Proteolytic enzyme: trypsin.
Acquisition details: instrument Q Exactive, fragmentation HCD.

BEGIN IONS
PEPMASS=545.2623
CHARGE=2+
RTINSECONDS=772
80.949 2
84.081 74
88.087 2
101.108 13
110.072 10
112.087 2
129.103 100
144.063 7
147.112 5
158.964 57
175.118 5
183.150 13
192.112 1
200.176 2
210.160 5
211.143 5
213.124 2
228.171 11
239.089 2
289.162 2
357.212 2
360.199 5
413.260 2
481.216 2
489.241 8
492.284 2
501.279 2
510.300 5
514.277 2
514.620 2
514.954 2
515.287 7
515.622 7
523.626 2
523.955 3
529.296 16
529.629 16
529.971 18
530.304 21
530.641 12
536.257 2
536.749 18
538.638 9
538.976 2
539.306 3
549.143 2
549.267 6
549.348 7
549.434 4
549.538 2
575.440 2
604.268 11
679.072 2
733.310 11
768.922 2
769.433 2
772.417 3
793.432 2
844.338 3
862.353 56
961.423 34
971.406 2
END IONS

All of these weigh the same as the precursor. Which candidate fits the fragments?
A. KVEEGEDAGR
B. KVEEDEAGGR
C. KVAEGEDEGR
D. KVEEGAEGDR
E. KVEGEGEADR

Best fit: B
b and y ions matched: 8 for A, 11 for B, 5 for C, 8 for D and 7 for E.

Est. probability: 0.99
Labelled peaks: 84.081 imm(K-17); 101.108 a1; 112.087 imm(R-17); 175.118 y1; 200.176 a2; 210.160 b2-18; 211.143 b2-17; 228.171 b2; 289.162 y3; 357.212 b3; 360.199 y4; 481.216 y9(2+); 489.241 y5; 536.257 parent-18(2+); 536.749 parent-17(2+); 604.268 y6; 733.310 y7; 844.338 y8-18; 862.353 y8; 961.423 y9